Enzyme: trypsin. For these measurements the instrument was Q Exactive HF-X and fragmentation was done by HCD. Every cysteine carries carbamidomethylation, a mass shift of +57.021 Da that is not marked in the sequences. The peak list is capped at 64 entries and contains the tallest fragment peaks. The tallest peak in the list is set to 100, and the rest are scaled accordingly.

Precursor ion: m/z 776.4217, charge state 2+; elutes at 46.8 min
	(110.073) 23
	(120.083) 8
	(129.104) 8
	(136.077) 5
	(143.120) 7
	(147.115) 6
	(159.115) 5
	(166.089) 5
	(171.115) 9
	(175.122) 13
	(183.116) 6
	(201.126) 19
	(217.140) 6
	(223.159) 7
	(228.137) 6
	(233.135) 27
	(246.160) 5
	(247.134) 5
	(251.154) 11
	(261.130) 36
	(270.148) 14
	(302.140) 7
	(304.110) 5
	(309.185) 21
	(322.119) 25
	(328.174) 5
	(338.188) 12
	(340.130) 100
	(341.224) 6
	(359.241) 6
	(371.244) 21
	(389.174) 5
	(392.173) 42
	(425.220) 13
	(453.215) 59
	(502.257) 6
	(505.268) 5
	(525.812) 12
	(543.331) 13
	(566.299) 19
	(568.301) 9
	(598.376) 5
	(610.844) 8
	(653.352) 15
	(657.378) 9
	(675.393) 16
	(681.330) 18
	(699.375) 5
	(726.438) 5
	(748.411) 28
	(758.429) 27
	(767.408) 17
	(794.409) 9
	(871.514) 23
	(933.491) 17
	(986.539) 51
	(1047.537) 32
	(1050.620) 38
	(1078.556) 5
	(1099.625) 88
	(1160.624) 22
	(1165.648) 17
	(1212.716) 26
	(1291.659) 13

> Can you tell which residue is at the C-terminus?
Arginine (R)

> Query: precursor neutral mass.
By the relation M = (m/z − 1.00728) × 2, M is 1550.829 Da.

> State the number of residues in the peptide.
Residues: 14.

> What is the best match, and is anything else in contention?
DSHIIDITNPALSR
P(correct): 99%

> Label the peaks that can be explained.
{"immonium H": 110.073, "y1": 175.122, "HI-CO internal": 223.159, "HI internal": 251.154, "b3-H2O": 322.119, "SHI internal": 338.188, "b3": 340.130, "a4": 425.220, "b4": 453.215, "y5": 543.331, "b5": 566.299, "y6": 657.378, "y12 2+": 675.393, "b6": 681.330, "y7": 758.429, "precursor-H2O 2+": 767.408, "b7": 794.409, "y8": 871.514, "y9": 986.539, "y10": 1099.625, "y11": 1212.716}
Another precursor seems to contribute: LSSVDPNLQNIPVR (2+), giving b2 201.126, y3 371.244, b5 502.257, y5 598.376, y6 726.438, y9 1050.620, y10 1165.648